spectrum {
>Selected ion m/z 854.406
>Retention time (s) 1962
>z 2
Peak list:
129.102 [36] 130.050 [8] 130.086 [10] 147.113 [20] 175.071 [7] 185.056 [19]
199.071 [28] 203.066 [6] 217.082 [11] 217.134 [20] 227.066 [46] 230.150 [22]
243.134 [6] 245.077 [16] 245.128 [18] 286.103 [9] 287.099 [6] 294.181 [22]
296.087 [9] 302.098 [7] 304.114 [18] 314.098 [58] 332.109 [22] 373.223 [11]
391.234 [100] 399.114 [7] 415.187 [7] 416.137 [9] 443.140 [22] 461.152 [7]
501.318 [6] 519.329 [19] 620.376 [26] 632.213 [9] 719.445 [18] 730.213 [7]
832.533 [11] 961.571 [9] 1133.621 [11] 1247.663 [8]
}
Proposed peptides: {"(ac)-SDSENGDELVTKPFK": "99%"}
Mods: acetylation on the N-terminus; Elemental formula: C73H114N18O29; Theoretical neutral mass: 1706.7999 Da; Explained intensity: 90%; Backbone bonds with an ion: 14 of 14
Peak annotations: 147.11 = y1; 294.18 = y2; 391.23 = y3; 519.33 = y4; 620.38 = y5; 719.45 = y6; 832.53 = y7; 961.57 = y8; 1133.62 = y10; 1247.66 = y11; 130.05 = b1; 245.08 = b2; 332.11 = b3; 461.15 = b4; 632.21 = b6; 129.10 = y1-H2O; 130.09 = y1-NH3; 373.22 = y3-H2O; 501.32 = y4-H2O; 227.07 = b2-H2O; 314.10 = b3-H2O; 443.14 = b4-H2O; 730.21 = b7-NH3; 217.08 = a2; 304.11 = a3; 175.07 = int(DS-CO); 185.06 = int(DS-H2O); 203.07 = int(DS); 217.13 = int(PF-CO); 230.15 = int(TK); 243.13 = int(EL); 245.13 = int(PF); 287.10 = int(NGD); 302.10 = int(GDE)

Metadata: Sample details: organism: Alternaria alternata; material: resting conidia. The protein sample was treated with trypsin for digestion. Data acquired on Q Exactive.